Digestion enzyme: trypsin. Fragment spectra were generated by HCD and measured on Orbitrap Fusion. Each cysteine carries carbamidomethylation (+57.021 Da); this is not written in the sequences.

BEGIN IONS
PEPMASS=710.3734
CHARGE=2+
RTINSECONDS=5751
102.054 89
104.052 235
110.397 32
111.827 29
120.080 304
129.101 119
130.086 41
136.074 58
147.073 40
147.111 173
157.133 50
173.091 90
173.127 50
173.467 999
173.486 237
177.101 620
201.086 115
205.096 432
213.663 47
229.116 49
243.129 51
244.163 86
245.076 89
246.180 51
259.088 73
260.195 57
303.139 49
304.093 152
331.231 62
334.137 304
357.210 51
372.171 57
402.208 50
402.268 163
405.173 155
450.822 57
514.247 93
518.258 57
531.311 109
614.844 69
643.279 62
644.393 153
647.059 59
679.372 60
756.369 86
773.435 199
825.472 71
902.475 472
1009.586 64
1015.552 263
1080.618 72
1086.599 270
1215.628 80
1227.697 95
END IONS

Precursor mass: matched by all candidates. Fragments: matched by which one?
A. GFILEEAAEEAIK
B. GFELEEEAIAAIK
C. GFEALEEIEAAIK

GFEALEEIEAAIK, labeled C.

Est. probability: 0.99
Annotated peaks:
147.111,y1
260.195,y2
331.231,y3
402.268,y4
531.311,y5
644.393,y6
773.435,y7
902.475,y8
1015.552,y9
1086.599,y10
1215.628,y11
205.096,b2
334.137,b3
405.173,b4
518.258,b5
129.101,y1-18
130.086,y1-17
177.101,a2
173.091,int. EA-28
201.086,int. EA
372.171,int. LEE
102.054,immonium E
120.080,immonium F